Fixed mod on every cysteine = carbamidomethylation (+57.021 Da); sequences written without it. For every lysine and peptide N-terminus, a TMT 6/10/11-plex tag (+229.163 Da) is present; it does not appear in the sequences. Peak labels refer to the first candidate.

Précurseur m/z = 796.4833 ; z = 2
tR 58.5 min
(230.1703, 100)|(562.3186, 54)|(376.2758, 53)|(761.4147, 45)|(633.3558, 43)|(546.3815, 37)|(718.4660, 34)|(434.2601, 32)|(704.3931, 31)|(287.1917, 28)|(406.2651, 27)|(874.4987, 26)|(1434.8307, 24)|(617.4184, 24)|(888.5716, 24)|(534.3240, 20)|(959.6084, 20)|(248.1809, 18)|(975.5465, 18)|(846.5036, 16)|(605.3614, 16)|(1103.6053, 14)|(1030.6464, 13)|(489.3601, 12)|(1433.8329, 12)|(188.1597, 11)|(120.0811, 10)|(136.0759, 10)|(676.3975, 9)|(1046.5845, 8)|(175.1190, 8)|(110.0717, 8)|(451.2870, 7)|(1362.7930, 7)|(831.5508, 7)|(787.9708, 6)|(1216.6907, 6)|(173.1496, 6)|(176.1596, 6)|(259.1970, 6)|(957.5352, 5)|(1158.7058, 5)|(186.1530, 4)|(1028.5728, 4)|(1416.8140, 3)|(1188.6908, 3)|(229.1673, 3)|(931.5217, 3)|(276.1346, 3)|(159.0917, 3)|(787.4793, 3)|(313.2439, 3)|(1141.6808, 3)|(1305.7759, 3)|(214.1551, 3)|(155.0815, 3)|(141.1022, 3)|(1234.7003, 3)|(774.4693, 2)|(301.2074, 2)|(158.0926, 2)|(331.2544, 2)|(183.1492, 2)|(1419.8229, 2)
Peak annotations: 376.2758 [y1]; 489.3601 [y2]; 546.3815 [y3]; 617.4184 [y4]; 718.4660 [y5]; 831.5508 [y6]; 888.5716 [y7]; 959.6084 [y8]; 1030.6464 [y9]; 1158.7058 [y10]; 1305.7759 [y11]; 287.1917 [b1]; 434.2601 [b2]; 562.3186 [b3]; 633.3558 [b4]; 704.3931 [b5]; 761.4147 [b6]; 874.4987 [b7]; 975.5465 [b8]; 1046.5845 [b9]; 1103.6053 [b10]; 1216.6907 [b11]; 1141.6808 [y10-NH3]; 957.5352 [b8-H2O]; 1028.5728 [b9-H2O]; 259.1970 [a1]; 406.2651 [a2]; 534.3240 [a3]; 605.3614 [a4]; 676.3975 [a5]; 846.5036 [a7]; 1188.6908 [a11]; 787.4793 [precursor-H2O 2+]; 787.9708 [precursor-NH3 2+]; 276.1346 [int FQ]; 120.0811 [immonium F]; 230.1703 [intact tag]
Likeliest peptide: GFQAAGITAGLK
Chance of being right: 0.99
Modified residues: only the fixed ones
Elemental formula: C67[13C]8H124N16[15N]2O19
Measured neutral mass: 1590.952 Da
Order not fixed by the main ion series: none

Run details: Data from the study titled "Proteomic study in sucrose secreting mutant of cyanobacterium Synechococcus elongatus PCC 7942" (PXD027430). The sample was obtained from Synechococcus elongatus PCC 7942 = FACHB-805. Protein pellets digested with trypsin in ammonium bicarbonate/trifluoroethanol after TCEP/iodoacetamide; C18 StageTip cleanup; TMT labelling, pooled, SepPak cleanup; nanoLC C18 125 min gradient; Q Exactive HF-X, top-10 HCD. Experimental condition: strain: PCC 7942. Digestion: trypsin.